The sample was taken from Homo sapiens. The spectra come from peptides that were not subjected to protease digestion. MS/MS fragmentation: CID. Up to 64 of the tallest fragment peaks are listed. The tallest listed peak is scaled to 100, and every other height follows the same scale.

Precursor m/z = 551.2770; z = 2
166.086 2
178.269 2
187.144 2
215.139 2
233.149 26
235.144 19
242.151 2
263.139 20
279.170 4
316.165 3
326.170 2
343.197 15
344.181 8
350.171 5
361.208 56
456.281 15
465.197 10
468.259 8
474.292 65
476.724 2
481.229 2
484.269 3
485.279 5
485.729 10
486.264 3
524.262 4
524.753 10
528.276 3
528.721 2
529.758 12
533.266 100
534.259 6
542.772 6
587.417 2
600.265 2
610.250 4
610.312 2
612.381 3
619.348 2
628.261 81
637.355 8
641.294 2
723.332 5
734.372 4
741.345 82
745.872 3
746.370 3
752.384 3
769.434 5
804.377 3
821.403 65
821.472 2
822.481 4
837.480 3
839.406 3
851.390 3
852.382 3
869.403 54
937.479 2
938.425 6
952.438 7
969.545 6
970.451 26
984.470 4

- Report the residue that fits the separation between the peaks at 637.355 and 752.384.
  It works out to 115.029, which fits aspartate (D) (residue mass 115.027).

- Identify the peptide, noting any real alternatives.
  VYSDYLQTI, probability 99%

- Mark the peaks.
  233.149,y2
361.208,y3
474.292,y4
637.355,y5
752.384,y6
839.406,y7
263.139,b2
350.171,b3
465.197,b4
628.261,b5
741.345,b6
869.403,b7
970.451,b8
215.139,y2-H2O
343.197,y3-H2O
344.181,y3-NH3
456.281,y4-H2O
619.348,y5-H2O
734.372,y6-H2O
821.403,y7-H2O
984.470,y8-H2O
610.250,b5-H2O
723.332,b6-H2O
851.390,b7-H2O
852.382,b7-NH3
952.438,b8-H2O
235.144,a2
600.265,a5
242.151,int(LQ)

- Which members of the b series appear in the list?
  b2, b3, b4, b5, b6, b7 and b8.